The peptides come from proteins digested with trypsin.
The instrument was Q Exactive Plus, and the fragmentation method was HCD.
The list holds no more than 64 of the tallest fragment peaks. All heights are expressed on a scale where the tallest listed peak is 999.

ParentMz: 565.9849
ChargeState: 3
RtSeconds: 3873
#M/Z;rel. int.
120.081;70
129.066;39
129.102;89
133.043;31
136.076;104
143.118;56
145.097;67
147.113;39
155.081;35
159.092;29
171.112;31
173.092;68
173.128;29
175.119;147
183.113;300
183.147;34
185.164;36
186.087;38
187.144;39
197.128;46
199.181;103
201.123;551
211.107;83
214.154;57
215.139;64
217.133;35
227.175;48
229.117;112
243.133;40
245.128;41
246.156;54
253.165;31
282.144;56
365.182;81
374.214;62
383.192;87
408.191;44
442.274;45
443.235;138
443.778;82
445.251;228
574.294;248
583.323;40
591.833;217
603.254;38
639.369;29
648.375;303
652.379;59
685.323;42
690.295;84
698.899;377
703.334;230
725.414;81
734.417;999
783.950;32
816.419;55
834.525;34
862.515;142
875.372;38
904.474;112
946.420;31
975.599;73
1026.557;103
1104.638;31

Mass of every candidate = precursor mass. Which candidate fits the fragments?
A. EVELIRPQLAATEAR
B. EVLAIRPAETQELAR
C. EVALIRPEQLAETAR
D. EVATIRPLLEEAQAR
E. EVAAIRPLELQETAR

Answer: D
Ion matches (b and y): 5 for A, 5 for B, 6 for C, 14 for D and 6 for E.

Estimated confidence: 0.99
Peak assignments:
m/z 175.119: y1
m/z 246.156: y2
m/z 374.214: y3
m/z 445.251: y4
m/z 574.294: y5
m/z 703.334: y6
m/z 816.419: y7
m/z 1026.557: y9
m/z 591.833: y10++
m/z 648.375: y11++
m/z 698.899: y12++
m/z 734.417: y13++
m/z 783.950: y14++
m/z 229.117: b2
m/z 685.323: y6-H2O
m/z 583.323: y10-NH3++
m/z 639.369: y11-H2O++
m/z 725.414: y13-H2O++
m/z 211.107: b2-H2O
m/z 282.144: b3-H2O
m/z 383.192: b4-H2O
m/z 652.379: b6-H2O
m/z 862.515: b8-H2O
m/z 975.599: b9-H2O
m/z 1104.638: b10-H2O
m/z 201.123: a2
m/z 143.118: VA-CO internal
m/z 145.097: AT-CO internal
m/z 155.081: AT-H2O internal
m/z 171.112: VA internal
m/z 173.092: AT internal
m/z 187.144: TI-CO internal
m/z 197.128: TI-H2O internal
m/z 199.181: LL-CO internal
m/z 215.139: TI internal
m/z 227.175: LL internal
m/z 243.133: LE internal
m/z 442.274: ATIR internal